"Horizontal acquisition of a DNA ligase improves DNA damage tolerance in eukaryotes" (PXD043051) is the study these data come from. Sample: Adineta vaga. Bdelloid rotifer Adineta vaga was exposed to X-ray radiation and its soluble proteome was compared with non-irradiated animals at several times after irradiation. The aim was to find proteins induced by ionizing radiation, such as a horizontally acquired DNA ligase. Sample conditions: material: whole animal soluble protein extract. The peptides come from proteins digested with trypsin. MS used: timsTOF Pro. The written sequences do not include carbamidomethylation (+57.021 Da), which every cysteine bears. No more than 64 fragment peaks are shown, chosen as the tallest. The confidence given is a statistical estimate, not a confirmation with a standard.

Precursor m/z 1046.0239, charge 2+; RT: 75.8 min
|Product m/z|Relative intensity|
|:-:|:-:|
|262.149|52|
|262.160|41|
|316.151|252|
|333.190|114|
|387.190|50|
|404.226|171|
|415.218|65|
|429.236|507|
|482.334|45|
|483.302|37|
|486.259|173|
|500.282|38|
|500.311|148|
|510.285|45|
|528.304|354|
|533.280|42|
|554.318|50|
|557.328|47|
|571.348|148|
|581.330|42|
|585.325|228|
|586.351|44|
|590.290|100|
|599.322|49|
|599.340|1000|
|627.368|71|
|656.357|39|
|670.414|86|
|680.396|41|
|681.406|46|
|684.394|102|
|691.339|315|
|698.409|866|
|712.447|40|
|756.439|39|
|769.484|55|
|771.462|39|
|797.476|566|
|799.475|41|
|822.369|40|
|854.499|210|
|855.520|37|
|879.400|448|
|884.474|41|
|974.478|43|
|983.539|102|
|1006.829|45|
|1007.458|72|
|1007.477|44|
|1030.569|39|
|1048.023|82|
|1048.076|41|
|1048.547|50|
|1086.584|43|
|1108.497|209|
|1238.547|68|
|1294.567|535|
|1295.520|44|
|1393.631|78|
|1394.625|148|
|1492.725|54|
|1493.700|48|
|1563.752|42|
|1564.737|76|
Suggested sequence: no peptide assigned
Measured neutral mass: 2090.033 Da